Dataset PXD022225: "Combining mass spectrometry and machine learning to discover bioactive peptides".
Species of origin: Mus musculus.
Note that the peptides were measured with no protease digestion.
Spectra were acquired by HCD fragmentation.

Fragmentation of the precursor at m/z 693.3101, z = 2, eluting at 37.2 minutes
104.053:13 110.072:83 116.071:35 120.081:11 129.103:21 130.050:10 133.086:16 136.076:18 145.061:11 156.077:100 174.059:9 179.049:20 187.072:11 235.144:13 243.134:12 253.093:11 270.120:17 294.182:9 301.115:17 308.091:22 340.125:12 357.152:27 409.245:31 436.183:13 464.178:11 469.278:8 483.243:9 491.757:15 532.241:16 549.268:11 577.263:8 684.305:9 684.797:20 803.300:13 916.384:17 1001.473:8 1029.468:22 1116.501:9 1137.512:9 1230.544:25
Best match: [Acetyl]-MDDQRDLISNH (99%)
PTMs: acetylation on the N-terminus | Calculated mass: 1384.6041 Da | Intensity explained: 57% | Cleavages seen: 8 of 10 | Source protein: H-2 class II histocompatibility antigen gamma chain (Cd74, P04441) | Residues: 1-11 | Organism: Mus musculus | Observed mass: 1384.606 Da
Fragment ions: immonium M 104.053; immonium H 110.072; y1 156.077; b1 174.059; y2-NH3 253.093; y2 270.120; y3-NH3 340.125; y3 357.152; y8-NH3 2+ 483.243; y8 2+ 491.757; y9 2+ 549.268; precursor-H2O 2+ 684.305; precursor-NH3 2+ 684.797; b6 803.300; b7 916.384; a8 1001.473; b8 1029.468; b9 1116.501; b10 1230.544